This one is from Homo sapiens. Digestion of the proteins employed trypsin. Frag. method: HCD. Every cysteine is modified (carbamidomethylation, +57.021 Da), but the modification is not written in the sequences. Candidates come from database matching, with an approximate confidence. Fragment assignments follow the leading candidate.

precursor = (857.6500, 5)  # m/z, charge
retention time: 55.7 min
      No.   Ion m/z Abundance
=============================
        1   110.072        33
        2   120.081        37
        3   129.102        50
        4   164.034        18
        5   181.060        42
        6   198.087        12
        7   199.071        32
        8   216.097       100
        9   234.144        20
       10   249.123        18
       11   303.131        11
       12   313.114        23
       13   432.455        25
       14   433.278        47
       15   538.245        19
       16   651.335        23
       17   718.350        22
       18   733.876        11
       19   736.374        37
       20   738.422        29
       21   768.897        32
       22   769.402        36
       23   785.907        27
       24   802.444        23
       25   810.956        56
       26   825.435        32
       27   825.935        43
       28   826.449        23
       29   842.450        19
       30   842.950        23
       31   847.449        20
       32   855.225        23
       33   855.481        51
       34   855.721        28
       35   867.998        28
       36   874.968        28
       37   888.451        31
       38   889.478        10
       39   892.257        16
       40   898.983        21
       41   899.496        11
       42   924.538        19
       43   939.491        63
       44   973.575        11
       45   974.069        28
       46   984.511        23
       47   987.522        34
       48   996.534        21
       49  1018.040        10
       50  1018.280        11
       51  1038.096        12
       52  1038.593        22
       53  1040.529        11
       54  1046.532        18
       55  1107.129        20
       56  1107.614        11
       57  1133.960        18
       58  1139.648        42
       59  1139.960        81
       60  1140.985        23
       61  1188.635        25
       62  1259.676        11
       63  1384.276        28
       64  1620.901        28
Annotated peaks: y2 234.144; y4 433.278; y8 847.449; y9 984.511; y15 1620.901; y15++ 810.956; y18++ 973.575; y19++ 1038.096; y33+++ 1188.635; b2 216.097; b3 303.131; b25+++ 888.451; y1-H2O 129.102; y15-NH3++ 802.444; b2-H2O 198.087; b2-NH3 199.071; PTAMH internal 538.245; H immonium 110.072; F immonium 120.081; y18++ isotope 974.069; y19++ isotope 1038.593
Possible identities: {"SQSSNDTFPTAMHIAAAIEVHEVLLPGLQKLHDALDAKSK picked at isotope +1": 0.90}
PTMs: none
Calculated monoisotopic mass: 4282.2056 Da
Intensity explained: 36%
Bond coverage: 10 of 39
Protein match: Fumarate hydratase, mitochondrial (FH, P07954)
Measured neutral mass: 4283.214 Da (M+1 peak)
Stretches of unproven order: S1-Q2, S4-T7, F8-H21, V23-L25, P26-L31, D33-D36, A37-K38, S39-K40